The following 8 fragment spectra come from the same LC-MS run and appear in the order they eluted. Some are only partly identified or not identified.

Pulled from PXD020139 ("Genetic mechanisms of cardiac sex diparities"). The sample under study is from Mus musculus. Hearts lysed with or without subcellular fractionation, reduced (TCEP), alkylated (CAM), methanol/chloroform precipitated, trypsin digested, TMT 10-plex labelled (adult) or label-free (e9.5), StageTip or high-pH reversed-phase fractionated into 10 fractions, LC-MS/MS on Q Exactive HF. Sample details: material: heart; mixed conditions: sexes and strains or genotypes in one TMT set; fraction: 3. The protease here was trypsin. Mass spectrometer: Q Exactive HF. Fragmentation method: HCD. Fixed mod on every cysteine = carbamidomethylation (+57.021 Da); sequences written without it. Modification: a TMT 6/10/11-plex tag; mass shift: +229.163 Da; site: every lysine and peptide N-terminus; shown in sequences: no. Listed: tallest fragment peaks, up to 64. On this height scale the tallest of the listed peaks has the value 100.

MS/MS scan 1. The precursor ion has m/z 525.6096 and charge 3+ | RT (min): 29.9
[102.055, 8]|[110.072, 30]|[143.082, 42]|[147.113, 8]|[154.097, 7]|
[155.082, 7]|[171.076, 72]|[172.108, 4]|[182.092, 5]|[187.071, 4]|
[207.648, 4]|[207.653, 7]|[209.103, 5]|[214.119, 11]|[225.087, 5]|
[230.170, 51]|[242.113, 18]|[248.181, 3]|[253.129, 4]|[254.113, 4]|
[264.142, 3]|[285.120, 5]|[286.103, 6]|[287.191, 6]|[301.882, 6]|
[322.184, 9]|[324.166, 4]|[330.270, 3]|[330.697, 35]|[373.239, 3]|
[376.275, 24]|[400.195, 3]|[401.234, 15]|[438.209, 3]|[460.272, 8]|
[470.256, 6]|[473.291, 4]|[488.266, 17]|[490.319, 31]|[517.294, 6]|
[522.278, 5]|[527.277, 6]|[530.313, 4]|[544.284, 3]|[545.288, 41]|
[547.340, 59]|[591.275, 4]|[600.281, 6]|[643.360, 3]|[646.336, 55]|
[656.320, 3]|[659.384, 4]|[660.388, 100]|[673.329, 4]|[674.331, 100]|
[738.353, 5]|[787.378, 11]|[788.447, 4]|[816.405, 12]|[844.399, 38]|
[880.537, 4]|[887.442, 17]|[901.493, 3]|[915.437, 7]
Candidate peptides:
#1 GNSGEP(ox)GAP(ox)GNK [90%]
Modified residues: oxidation on P6 and oxidation on P9
Bonds covered: 11 of 11
Protein's organism: Mus musculus
Precursor neutral mass: 1573.807 Da
Order not fixed by the main ion series: none
Peaks accounted for: [(660.388, "y4"), (674.331, "b5"), (171.076, "internal P(ox)G"), (547.340, "y3"), (646.336, "a5"), (230.170, "tag ion"), (143.082, "internal P(ox)G-CO"), (545.288, "b4"), (844.399, "b7"), (330.697, "y4^2"), (490.319, "y2"), (376.275, "y1"), (242.113, "internal P(ox)GA"), (488.266, "b3"), (887.442, "a8"), (401.234, "b2"), (816.405, "a7"), (787.378, "b6"), (322.184, "y4-NH3^2"), (460.272, "a3"), (102.055, "imm E"), (915.437, "b8"), (517.294, "a4"), (287.191, "b1"), (470.256, "b3-H2O"), (527.277, "b4-H2O"), (285.120, "internal P(ox)GN"), (530.313, "y3-NH3"), (473.291, "y2-NH3"), (187.071, "internal GE"), (788.447, "y6"), (373.239, "a2"), (643.360, "y4-NH3"), (656.320, "b5-H2O"), (544.284, "y9^2"), (901.493, "y7")]

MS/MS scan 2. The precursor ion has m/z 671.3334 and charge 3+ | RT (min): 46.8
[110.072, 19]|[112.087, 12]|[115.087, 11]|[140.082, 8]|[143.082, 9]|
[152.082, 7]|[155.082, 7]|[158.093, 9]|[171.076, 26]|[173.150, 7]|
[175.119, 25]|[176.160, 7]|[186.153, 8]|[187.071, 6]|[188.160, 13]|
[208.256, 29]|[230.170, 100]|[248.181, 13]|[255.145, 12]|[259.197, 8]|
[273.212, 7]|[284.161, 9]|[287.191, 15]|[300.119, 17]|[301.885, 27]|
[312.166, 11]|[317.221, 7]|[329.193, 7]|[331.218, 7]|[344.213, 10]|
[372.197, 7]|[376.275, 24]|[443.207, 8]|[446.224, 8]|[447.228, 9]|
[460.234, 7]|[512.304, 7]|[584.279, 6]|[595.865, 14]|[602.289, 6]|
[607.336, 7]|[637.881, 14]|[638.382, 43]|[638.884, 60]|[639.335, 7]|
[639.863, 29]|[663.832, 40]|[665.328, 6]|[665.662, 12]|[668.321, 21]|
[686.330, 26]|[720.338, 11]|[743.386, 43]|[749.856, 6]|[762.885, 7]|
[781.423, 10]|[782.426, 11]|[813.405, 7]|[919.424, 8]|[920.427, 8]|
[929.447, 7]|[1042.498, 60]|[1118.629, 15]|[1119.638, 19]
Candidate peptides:
#1 GP(ox)NGDAGRP(ox)GEP(ox)GLMGPR [70%]
Precursor neutral mass: 2010.978 Da
Peaks accounted for: [(230.170, "tag ion"), (1042.498, "y10"), (743.386, "y7"), (663.832, "y13^2"), (686.330, "b5"), (175.119, "y1"), (668.321, "b5-H2O"), (300.119, "internal P(ox)GE"), (287.191, "b1"), (665.662, "p-NH3^3"), (255.145, "y2-NH3"), (112.087, "imm R-NH3"), (312.166, "y3-NH3"), (720.338, "b13^2"), (284.161, "internal P(ox)GL"), (158.093, "y1-NH3"), (259.197, "a1"), (443.207, "y4-NH3"), (372.197, "y7^2"), (329.193, "y3"), (460.234, "y4"), (929.447, "y9"), (749.856, "y15^2"), (665.328, "p-H2O^3")]

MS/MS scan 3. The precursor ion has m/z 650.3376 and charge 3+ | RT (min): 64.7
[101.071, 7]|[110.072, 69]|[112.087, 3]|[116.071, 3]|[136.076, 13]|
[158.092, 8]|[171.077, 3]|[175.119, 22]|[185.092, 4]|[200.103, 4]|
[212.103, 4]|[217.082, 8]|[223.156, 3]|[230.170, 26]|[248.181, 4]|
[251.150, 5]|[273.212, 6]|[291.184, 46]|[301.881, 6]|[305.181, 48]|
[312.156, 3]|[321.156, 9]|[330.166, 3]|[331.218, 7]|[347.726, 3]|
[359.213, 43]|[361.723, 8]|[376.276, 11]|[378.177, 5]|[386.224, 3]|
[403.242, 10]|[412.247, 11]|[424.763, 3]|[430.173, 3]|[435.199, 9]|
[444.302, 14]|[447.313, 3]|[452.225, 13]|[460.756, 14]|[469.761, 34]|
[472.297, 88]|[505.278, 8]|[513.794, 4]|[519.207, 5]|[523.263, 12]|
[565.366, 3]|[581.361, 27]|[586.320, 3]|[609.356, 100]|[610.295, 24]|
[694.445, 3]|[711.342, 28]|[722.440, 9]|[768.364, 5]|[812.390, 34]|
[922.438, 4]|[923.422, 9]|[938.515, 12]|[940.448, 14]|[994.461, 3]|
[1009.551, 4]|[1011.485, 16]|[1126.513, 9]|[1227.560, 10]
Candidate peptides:
#1 ELHITDAQTTSAGGYR [99%]
Modified residues: only the fixed ones
Bonds covered: 13 of 15
Protein's organism: Mus musculus
Precursor neutral mass: 1947.991 Da
Order not fixed by the main ion series: G13-Y15
Peaks accounted for: [(609.356, "b3"), (472.297, "b2"), (110.072, "imm H"), (305.181, "b3^2"), (359.213, "b1"), (812.390, "y8"), (469.761, "b6^2"), (711.342, "y7"), (581.361, "a3"), (230.170, "tag ion"), (610.295, "y6"), (175.119, "y1"), (1011.485, "y10"), (444.302, "a2"), (940.448, "y9"), (460.756, "b6-H2O^2"), (452.225, "y4"), (136.076, "imm Y"), (938.515, "b6"), (523.263, "y5"), (412.247, "b5^2"), (1227.560, "y12"), (403.242, "b5-H2O^2"), (923.422, "y9-NH3"), (1126.513, "y11"), (321.156, "y2-NH3"), (722.440, "b4"), (435.199, "y4-NH3"), (158.092, "y1-NH3"), (217.082, "internal TD"), (361.723, "b4^2"), (505.278, "b7^2"), (331.218, "a1"), (101.071, "imm Q"), (251.150, "internal LH"), (378.177, "y3-NH3"), (200.103, "internal AQ"), (1009.551, "b7"), (922.438, "y9-H2O"), (994.461, "y10-NH3"), (223.156, "internal LH-CO"), (694.445, "a4"), (312.156, "internal ITD-H2O"), (112.087, "imm R-NH3"), (330.166, "internal ITD")]

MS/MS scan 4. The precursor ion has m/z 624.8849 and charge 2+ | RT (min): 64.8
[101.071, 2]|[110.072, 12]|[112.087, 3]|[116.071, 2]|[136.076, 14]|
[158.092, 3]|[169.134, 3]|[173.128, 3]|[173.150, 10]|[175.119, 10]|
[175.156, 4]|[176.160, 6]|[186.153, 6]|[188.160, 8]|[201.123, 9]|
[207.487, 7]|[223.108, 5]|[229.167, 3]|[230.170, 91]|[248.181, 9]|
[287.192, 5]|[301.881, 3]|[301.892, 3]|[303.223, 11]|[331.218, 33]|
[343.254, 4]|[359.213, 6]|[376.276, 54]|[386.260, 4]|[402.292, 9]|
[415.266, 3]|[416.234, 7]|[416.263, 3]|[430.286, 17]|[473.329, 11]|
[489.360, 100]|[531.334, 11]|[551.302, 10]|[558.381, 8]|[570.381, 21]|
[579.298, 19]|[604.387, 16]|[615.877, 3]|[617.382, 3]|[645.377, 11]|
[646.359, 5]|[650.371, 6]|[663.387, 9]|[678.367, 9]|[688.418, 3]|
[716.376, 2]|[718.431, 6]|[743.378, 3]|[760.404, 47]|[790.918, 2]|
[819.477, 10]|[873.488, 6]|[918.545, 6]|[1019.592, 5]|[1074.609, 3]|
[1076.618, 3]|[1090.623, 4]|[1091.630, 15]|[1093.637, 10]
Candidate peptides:
#1 TVTNN(deam)LK [99%]
Modified residues: deamidation on N5
Bonds covered: 6 of 6
Protein's organism: Mus musculus
Precursor neutral mass: 1247.755 Da
Order not fixed by the main ion series: none
Peaks accounted for: [(489.360, "y2"), (230.170, "tag ion"), (376.276, "y1"), (760.404, "b5"), (331.218, "b1"), (430.286, "b2"), (604.387, "y3"), (531.334, "b3"), (303.223, "a1"), (645.377, "b4"), (819.477, "y5"), (201.123, "internal VT"), (402.292, "a2"), (718.431, "y4"), (918.545, "y6"), (873.488, "b6"), (615.877, "p-H2O^2"), (617.382, "a4"), (743.378, "b5-NH3"), (173.128, "internal VT-CO")]

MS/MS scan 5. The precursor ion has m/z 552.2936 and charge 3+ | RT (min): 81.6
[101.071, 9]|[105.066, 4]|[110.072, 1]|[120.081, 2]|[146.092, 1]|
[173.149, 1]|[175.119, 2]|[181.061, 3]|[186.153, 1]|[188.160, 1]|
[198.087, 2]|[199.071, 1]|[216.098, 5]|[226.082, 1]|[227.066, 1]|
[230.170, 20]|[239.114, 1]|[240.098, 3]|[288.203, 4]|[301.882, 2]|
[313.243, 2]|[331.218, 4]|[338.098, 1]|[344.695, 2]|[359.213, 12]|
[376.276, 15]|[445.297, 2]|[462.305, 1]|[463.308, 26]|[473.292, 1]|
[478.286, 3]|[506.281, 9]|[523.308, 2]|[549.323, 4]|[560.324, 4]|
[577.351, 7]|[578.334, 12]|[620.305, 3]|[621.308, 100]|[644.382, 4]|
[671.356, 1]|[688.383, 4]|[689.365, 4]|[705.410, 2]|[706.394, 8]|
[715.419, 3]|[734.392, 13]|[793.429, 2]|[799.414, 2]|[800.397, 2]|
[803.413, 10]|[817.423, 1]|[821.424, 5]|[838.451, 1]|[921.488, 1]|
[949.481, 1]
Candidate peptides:
#1 EFDISQQN(deam)SK [90%]
#2 EFDISQQ(deam)NSK [10%]
Same sequence; the site is what is uncertain.
Modified residues: deamidation on N8
Bonds covered: 9 of 9
Protein's organism: Mus musculus
Precursor neutral mass: 1653.859 Da
Order not fixed by the main ion series: none
Peaks accounted for, taking the likeliest candidate: [(621.308, "b3"), (463.308, "y2"), (230.170, "tag ion"), (376.276, "y1"), (734.392, "b4"), (578.334, "y3"), (359.213, "b1"), (803.413, "b5-H2O"), (506.281, "b2"), (101.071, "imm Q"), (706.394, "y4"), (216.098, "internal SQ"), (821.424, "b5"), (688.383, "y4-H2O"), (560.324, "y3-H2O"), (689.365, "y4-NH3"), (331.218, "a1"), (478.286, "a2"), (198.087, "internal SQ-H2O"), (344.695, "y4-H2O^2"), (793.429, "a5"), (120.081, "imm F"), (445.297, "y2-H2O"), (817.423, "y5-NH3"), (949.481, "b6"), (921.488, "y6")]

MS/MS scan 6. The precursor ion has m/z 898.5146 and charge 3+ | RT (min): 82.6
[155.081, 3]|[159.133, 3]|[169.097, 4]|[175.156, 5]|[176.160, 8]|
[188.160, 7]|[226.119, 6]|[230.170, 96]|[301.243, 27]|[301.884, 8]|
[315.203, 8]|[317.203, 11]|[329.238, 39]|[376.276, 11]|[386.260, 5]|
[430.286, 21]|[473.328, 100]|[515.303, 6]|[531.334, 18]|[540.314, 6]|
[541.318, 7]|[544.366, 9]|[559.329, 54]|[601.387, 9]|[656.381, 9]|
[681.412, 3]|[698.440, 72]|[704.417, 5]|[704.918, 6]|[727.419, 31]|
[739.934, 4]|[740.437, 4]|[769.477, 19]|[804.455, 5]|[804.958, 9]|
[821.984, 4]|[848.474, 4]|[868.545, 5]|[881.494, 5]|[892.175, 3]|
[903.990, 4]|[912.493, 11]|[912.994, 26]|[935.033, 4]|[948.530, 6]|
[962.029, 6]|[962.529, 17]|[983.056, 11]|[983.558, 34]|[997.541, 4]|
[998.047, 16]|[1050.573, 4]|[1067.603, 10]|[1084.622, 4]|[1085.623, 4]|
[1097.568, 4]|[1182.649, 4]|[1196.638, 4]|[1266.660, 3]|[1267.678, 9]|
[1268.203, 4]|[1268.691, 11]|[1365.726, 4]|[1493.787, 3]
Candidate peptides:
#1 VTEPAPPEKAESEVAPGAPK at M+2 [99%]
Modified residues: only the fixed ones
Bonds covered: 16 of 19
Protein's organism: Mus musculus
Precursor neutral mass: 2692.522 Da (M+2 peak)
Order not fixed by the main ion series: P6-E8, S12-E13
Peaks accounted for: [(473.328, "y2"), (230.170, "tag ion"), (698.440, "y5"), (559.329, "b3"), (329.238, "b1"), (983.558, "y15^2 isotope"), (727.419, "b5"), (301.243, "a1"), (912.994, "b13^2 isotope"), (430.286, "b2"), (769.477, "y6"), (531.334, "a3"), (962.529, "b14^2 isotope"), (998.047, "b15^2 isotope"), (1268.691, "y11-NH3 isotope"), (983.056, "y15^2"), (912.493, "b13^2"), (376.276, "y1"), (1067.603, "y9-NH3"), (601.387, "y4"), (1267.678, "y11-NH3"), (656.381, "b4"), (804.958, "b11^2 isotope"), (544.366, "y3"), (541.318, "b3-H2O"), (704.918, "b9^2 isotope"), (226.119, "internal APG"), (962.029, "b14^2"), (704.417, "b9^2"), (881.494, "internal PPEKAE"), (804.455, "b11^2"), (868.545, "y7"), (169.097, "internal PA"), (1196.638, "y10-NH3"), (997.541, "b15^2"), (1085.623, "y9 isotope"), (740.437, "b10^2 isotope"), (1050.573, "b8"), (1084.622, "y9"), (739.934, "b10^2"), (155.081, "internal PG"), (681.412, "y5-NH3"), (892.175, "p-NH3^3")]

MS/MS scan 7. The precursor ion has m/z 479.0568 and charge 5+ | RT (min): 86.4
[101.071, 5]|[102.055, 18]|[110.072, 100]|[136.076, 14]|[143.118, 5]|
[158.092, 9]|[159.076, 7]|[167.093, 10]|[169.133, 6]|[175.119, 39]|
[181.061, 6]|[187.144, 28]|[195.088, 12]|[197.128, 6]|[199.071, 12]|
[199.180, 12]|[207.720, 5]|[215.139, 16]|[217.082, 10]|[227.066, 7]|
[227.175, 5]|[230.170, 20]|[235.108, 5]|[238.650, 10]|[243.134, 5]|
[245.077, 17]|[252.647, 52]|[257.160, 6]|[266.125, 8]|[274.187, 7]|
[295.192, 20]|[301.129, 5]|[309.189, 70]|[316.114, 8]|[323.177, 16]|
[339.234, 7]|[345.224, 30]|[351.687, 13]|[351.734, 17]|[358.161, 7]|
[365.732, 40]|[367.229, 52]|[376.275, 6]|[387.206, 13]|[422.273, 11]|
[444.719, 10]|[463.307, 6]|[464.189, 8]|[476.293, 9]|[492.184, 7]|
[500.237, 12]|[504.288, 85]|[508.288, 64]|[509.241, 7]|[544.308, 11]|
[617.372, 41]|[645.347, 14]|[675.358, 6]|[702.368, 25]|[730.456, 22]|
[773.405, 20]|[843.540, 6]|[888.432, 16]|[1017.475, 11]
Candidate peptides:
#1 HHLIIN(deam)EATLEDAGHYAVR at M+2 [90%]
Modified residues: deamidation on N6
Bonds covered: 15 of 18
Protein's organism: Mus musculus
Precursor neutral mass: 2390.248 Da (M+2 peak)
Order not fixed by the main ion series: N6-E7, A8-L10
Peaks accounted for: [(110.072, "imm H"), (504.288, "b2"), (309.189, "b3^2"), (508.288, "y4"), (367.229, "b1"), (252.647, "b2^2"), (617.372, "b3"), (365.732, "b4^2"), (175.119, "y1"), (345.224, "y3"), (187.144, "internal TL-CO"), (702.368, "y6"), (730.456, "b4"), (230.170, "tag ion"), (773.405, "y7"), (102.055, "imm E"), (245.077, "internal N(deam)E"), (215.139, "internal TL"), (888.432, "y8"), (323.177, "y5^2"), (136.076, "imm Y"), (645.347, "y5"), (387.206, "y7^2"), (351.687, "y6^2"), (500.237, "y9-H2O^2"), (199.180, "internal LI-CO"), (195.088, "internal GH"), (1017.475, "y9"), (544.308, "b7^2"), (422.273, "b5^2"), (217.082, "internal N(deam)E-CO"), (444.719, "y8^2"), (167.093, "internal GH-CO"), (476.293, "a2"), (158.092, "y1-NH3"), (316.114, "internal N(deam)EA"), (266.125, "internal AGH"), (274.187, "y2"), (358.161, "internal IN(deam)E"), (509.241, "y9^2"), (227.066, "internal N(deam)E-H2O"), (339.234, "a1"), (843.540, "b5"), (197.128, "internal TL-H2O"), (257.160, "y2-NH3"), (235.108, "internal YA"), (227.175, "internal LI"), (301.129, "internal HY"), (243.134, "internal LE")]

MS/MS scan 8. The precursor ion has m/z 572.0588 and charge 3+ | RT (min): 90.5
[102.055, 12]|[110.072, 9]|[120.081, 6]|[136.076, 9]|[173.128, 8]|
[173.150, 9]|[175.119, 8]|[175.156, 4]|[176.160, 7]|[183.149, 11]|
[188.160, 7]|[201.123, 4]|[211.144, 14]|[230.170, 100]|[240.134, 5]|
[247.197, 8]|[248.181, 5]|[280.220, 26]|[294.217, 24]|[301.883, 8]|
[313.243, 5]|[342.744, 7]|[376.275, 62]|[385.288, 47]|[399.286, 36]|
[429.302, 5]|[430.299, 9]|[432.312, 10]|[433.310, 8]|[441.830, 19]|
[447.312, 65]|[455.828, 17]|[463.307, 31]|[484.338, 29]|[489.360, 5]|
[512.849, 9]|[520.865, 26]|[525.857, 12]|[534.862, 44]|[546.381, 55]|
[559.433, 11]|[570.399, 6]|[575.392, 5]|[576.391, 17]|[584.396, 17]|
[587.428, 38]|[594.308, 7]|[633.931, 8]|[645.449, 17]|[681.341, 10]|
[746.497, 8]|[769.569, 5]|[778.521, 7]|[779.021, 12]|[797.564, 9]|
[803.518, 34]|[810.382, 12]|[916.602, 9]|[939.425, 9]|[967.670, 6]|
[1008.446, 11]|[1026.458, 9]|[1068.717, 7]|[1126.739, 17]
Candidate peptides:
#1 KPLIGTVVAK at M+1 [99%]
Modified residues: only the fixed ones
Bonds covered: 9 of 9
Protein's organism: Mus musculus
Precursor neutral mass: 1713.155 Da (M+1 peak)
Order not fixed by the main ion series: none
Peaks accounted for: [(230.170, "tag ion"), (447.312, "y2"), (376.275, "y1"), (546.381, "y3"), (534.862, "b6^2"), (587.428, "b1"), (399.286, "b3^2"), (803.518, "y6"), (484.338, "b5^2"), (294.217, "b1^2"), (1126.739, "y9"), (455.828, "b4^2"), (584.396, "b7^2"), (645.449, "y4"), (211.144, "internal PL"), (525.857, "b6-H2O^2"), (183.149, "internal PL-CO"), (559.433, "a1"), (797.564, "b3"), (916.602, "y7"), (746.497, "y5"), (173.128, "internal TV-CO"), (633.931, "b8^2"), (342.744, "b2^2"), (1068.717, "b6"), (967.670, "b5"), (429.302, "y2-H2O"), (769.569, "a3"), (575.392, "b7-H2O^2"), (201.123, "internal TV")]